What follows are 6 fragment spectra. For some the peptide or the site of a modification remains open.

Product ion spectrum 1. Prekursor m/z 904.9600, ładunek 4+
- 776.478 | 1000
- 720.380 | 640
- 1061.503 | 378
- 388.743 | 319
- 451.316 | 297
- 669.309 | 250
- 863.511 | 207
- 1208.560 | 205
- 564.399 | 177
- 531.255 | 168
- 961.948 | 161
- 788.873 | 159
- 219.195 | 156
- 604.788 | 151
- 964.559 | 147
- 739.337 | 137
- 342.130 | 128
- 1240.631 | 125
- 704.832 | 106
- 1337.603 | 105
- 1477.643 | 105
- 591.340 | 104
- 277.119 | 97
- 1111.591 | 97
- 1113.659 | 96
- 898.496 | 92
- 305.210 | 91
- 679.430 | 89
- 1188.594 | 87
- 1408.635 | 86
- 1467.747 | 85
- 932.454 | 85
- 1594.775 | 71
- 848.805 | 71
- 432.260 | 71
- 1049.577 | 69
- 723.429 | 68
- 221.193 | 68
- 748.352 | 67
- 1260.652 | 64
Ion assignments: 451.316 [y1]; 564.399 [y2]; 679.430 [y3]; 776.478 [y4]; 388.743 [y4^2]; 863.511 [y5]; 432.260 [y5^2]; 964.559 [y6]; 1111.591 [y7]; 1240.631 [y8]; 1467.747 [y10]; 591.340 [b4]; 720.380 [b5]; 932.454 [b7]; 1061.503 [b8]; 1208.560 [b9]; 1337.603 [b10]; 1408.635 [b11]; 277.119 [int(EF)]; 342.130 [int(EPD)]; 305.210 [intact tag]
Best candidate: (itraq8)-SAGAEPDEFEASVAQELLNLEM(ox)TSPDLK(itraq8) via the M+1 peak (confidence 98%)
Monoisotopic mass: 3614.8123 Da | Source protein: 40S ribosomal protein S7 (PHATRDRAFT_31073, B7GDN5) | Position in protein: 9-36 | Precursor neutral mass: 3615.811 Da (M+1 peak)

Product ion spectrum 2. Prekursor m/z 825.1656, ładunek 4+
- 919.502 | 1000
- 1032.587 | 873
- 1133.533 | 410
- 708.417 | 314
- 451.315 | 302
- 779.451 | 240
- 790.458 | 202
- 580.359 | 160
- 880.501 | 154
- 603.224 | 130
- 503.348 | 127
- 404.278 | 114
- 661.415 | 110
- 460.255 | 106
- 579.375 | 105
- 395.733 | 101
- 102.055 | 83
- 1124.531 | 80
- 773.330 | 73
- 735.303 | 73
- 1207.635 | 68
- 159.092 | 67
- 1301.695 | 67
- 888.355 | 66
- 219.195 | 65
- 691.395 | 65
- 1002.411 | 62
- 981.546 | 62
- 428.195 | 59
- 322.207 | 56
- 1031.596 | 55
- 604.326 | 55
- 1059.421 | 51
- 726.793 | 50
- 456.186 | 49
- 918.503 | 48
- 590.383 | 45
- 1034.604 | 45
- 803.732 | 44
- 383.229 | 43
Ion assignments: 451.315 [y1]; 580.359 [y2]; 708.417 [y3]; 779.451 [y4]; 880.501 [y5]; 981.546 [y6]; 1207.635 [y8]; 604.326 [y8^2]; 1133.533 [y18^2]; 404.278 [b1]; 503.348 [b2]; 590.383 [b3]; 661.415 [b4]; 790.458 [b5]; 919.502 [b6]; 1032.587 [b7]; 1301.695 [b10]; 691.395 [y3-17]; 1124.531 [y18-18^2]; 456.186 [int(PDGW)]; 603.224 [int(PDGWM(ox))]; 102.055 [imm E]; 159.092 [imm W]
Best candidate: (itraq8)-VVSAEEIPDGWM(ox)GLDNGPETTAQQ(deam)K(itraq8) (confidence 75%); else (itraq8)-VVSAEEIPDGW(ox)MGLDNGPETTAQQ(deam)K(itraq8) (confidence 15%); else (itraq8)-VVSAEEIPDGWM(ox)GLDNGPETTAQ(deam)QK(itraq8) (confidence 5%)
Localization is not certain.
Source protein: Phosphoglycerate kinase (PGK1, Q9M7P7) | Position in protein: 324-348 | Precursor neutral mass: 3296.633 Da

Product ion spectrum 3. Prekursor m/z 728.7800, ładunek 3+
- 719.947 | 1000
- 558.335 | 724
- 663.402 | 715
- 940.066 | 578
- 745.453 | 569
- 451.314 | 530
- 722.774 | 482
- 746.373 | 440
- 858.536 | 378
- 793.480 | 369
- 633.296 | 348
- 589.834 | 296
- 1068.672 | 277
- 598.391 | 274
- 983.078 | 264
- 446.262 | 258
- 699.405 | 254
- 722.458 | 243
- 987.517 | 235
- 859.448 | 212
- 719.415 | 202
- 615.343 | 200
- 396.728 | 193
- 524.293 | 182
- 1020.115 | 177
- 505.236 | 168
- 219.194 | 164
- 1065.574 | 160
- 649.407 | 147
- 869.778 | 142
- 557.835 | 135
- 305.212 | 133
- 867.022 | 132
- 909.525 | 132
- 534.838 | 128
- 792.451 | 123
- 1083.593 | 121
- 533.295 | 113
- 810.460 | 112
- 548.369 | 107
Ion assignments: 451.314 [y1]; 598.391 [y2]; 745.453 [y3]; 858.536 [y4]; 1068.672 [y6]; 534.838 [y6^2]; 558.335 [b4^2]; 663.402 [b6^2]; 719.947 [b7^2]; 793.480 [b8^2]; 867.022 [b9^2]; 722.774 [parent-17^3]; 305.212 [intact tag]
Best candidate: (itraq8)-TK(itraq8)YNPLLFFK(itraq8) via the M+1 peak (confidence 98%)
Monoisotopic mass: 2182.3282 Da | Source protein: Nudix hydrolase domain-containing protein (PTTT1_LOCUS1639, A0A8J9WZC2) | Position in protein: 28-37 | Precursor neutral mass: 2183.318 Da (M+1 peak)

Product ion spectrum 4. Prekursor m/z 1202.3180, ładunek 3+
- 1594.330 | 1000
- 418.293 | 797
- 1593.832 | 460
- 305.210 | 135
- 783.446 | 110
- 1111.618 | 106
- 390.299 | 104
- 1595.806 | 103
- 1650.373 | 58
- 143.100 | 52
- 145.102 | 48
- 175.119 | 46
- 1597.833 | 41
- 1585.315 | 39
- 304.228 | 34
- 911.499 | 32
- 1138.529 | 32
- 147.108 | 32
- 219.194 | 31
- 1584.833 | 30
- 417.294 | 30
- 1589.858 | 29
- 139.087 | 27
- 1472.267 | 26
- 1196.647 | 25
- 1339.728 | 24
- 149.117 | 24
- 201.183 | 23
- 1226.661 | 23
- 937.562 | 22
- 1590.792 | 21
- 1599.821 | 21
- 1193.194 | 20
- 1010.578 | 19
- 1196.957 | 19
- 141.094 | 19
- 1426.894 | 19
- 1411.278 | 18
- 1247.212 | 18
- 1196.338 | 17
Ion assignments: 175.119 [y1]; 783.446 [y8]; 911.499 [y9]; 1010.578 [y10]; 1111.618 [y11]; 1226.661 [y12]; 1339.728 [y13]; 1597.833 [y15]; 1472.267 [y29^2]; 1594.330 [y31^2]; 418.293 [b1]; 1585.315 [y31-18^2]; 390.299 [a1]; 1196.647 [parent-17^3]; 305.210 [intact tag]
Best candidate: (itraq8)-IPFGGVLRPLAPTGPN(deam)DEEIDTVQPGNAGIVR (confidence 30%); else (itraq8)-IPFGGVLRPLAPTGPNDEEIDTVQPGNAGIVR via the M+1 peak (confidence 10%)
Precursor neutral mass: 3603.932 Da

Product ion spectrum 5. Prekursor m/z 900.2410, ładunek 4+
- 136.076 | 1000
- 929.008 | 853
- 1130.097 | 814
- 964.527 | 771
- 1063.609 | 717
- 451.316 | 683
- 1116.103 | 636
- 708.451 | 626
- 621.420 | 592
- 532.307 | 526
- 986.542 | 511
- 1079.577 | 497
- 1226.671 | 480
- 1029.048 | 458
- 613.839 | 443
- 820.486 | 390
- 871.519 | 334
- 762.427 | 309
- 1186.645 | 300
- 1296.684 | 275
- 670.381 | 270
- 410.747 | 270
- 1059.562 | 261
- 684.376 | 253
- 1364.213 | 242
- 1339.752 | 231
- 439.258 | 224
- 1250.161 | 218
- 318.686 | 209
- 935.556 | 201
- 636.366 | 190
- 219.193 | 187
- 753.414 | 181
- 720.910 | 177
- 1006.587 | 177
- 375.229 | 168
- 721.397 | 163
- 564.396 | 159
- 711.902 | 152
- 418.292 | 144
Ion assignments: 451.316 [y1]; 564.396 [y2]; 621.420 [y3]; 708.451 [y4]; 871.519 [y5]; 986.542 [y6]; 684.376 [y10^2]; 929.008 [y14^2]; 964.527 [y15^2]; 1029.048 [y16^2]; 1079.577 [y17^2]; 1130.097 [y18^2]; 1186.645 [y19^2]; 1296.684 [y21^2]; 418.292 [b1]; 935.556 [b6]; 1006.587 [b7]; 1063.609 [b8]; 1226.671 [b9]; 1339.752 [b10]; 1059.562 [b17^2]; 1116.103 [b18^2]; 1250.161 [b21^2]; 1364.213 [b23^2]; 136.076 [imm Y]
Best candidate: (itraq8)-IAM(diox)LAVAGYLTTEAGYRLPGNIDYSGLK(itraq8) (confidence 90%)
Monoisotopic mass: 3596.9374 Da | Source protein: Protein fucoxanthin chlorophyll a/c protein (PTTT1_LOCUS50574, A0A8J9X892) | Position in protein: 74-101 | Precursor neutral mass: 3596.935 Da

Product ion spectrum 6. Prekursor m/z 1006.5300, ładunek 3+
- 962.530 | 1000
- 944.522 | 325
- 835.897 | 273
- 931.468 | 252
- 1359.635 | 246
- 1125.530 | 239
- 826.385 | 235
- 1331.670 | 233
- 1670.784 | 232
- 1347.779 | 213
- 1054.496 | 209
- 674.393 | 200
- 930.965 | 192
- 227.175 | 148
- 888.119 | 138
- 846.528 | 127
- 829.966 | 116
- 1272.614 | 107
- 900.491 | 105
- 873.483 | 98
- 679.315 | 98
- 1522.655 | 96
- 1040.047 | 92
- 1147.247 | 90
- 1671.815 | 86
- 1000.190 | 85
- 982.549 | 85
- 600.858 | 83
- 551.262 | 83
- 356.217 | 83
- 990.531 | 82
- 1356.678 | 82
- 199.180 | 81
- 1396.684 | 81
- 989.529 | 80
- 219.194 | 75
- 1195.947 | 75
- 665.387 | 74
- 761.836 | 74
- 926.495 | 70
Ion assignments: 551.262 [y5]; 679.315 [y6]; 826.385 [y7]; 1054.496 [y9]; 1125.530 [y10]; 1272.614 [y11]; 1359.635 [y12]; 1670.784 [y15]; 835.897 [y15^2]; 1331.670 [y21^2]; 888.119 [y21^3]; 227.175 [b2]; 356.217 [b3]; 600.858 [b8^2]; 1347.779 [b9]; 674.393 [b9^2]; 829.966 [b12^2]; 873.483 [b13^2]; 1040.047 [b16^2]; 665.387 [b9-18^2]; 199.180 [a2]
Best candidate: LLEPVK(itraq8)ESFPDVSFADIFQM(ox)ASAR (confidence 99%)
Monoisotopic mass: 3016.5523 Da | Source protein: Plant heme peroxidase family profile domain-containing protein (PTTT1_LOCUS40768, A0A8J9TAI0) | Position in protein: 110-133 | Precursor neutral mass: 3016.568 Da

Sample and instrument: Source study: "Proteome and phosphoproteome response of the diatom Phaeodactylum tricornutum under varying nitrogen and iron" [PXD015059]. The sample was taken from Phaeodactylum tricornutum. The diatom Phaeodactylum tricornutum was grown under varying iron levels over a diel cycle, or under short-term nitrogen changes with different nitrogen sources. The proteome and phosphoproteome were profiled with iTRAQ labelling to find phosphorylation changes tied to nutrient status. Proteolytic enzyme: trypsin. Measured on LTQ Orbitrap Velos.